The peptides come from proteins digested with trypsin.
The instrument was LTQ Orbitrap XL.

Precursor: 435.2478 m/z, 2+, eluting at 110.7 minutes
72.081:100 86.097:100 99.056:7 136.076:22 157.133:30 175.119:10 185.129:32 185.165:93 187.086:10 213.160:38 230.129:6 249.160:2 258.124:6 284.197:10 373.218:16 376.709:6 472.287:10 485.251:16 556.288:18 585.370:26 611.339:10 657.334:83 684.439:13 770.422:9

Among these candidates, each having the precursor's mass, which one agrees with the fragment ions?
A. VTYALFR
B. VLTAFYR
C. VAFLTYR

Answer: B

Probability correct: 0.99
Annotation:
72.081: imm V
86.097: imm L/I
136.076: imm Y
175.119: y1
185.165: a2
213.160: b2
376.709: y6-H2O^2
485.251: y3
556.288: y4
657.334: y5
770.422: y6